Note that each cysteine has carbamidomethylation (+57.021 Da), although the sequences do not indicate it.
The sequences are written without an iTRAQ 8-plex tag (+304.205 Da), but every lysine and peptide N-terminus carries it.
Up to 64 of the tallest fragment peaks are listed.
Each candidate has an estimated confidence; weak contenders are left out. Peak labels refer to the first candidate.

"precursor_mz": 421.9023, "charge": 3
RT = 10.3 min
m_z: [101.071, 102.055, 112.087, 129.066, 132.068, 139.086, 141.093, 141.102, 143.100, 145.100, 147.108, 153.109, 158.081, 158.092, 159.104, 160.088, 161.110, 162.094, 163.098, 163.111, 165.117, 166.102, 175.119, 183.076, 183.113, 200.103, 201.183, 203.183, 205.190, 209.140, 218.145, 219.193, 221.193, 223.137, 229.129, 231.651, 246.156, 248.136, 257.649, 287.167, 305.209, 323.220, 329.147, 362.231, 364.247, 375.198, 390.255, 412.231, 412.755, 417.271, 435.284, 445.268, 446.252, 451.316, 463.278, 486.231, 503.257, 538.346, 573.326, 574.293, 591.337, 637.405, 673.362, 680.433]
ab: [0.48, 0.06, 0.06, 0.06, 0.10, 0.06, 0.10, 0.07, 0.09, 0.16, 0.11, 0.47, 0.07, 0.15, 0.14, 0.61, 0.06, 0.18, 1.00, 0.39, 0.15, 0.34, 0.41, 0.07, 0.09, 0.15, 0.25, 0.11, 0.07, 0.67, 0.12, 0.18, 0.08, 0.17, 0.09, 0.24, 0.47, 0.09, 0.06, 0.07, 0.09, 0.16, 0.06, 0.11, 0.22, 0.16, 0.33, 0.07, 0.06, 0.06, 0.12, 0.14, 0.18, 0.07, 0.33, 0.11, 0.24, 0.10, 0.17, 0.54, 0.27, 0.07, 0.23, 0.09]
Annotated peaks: 175.119 is y1 +R, 246.156 is y2 +A, 375.198 is y3 +E, 503.257 is y4 +Q, 574.293 is y5 +A, 673.362 is y6 +V, 463.278 is b2 +SA, 591.337 is b3 +Q, 158.092 is y1-NH3, 229.129 is y2-NH3, 486.231 is y4-NH3, 445.268 is b2-H2O, 573.326 is b3-H2O, 364.247 is a1, 435.284 is a2, 329.147 is internal AQE, 101.071 is Imm-Q, 102.055 is Imm-E, 112.087 is Imm-R-NH3
Best candidate: SAQVAQEAR (99%)
Modifications: only the fixed ones | Chemical formula: C45[13C]7H90N17[15N]O18 | Matched intensity: 35% | Bonds covered: 7 of 8 | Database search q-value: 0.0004 | Neutral mass: 1262.685 Da | Residues whose order the peaks leave open: S1-A2

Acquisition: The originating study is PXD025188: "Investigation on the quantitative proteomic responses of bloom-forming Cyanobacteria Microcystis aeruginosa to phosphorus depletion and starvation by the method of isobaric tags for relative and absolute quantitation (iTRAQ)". The material is from Microcystis aeruginosa. Recorded for this sample: strain: FACHB-905; material: cells; medium: BG-11 with varied phosphorus; time: 7 days; mixed conditions: phosphorus 5.4 mg/L (2 replicates), 0.054 mg/L (3 replicates), 0 mg/L (3 replicates); fraction: SCX fraction 5. The peptides result from digestion with trypsin. For these measurements the instrument was Q Exactive HF and fragmentation was done by HCD.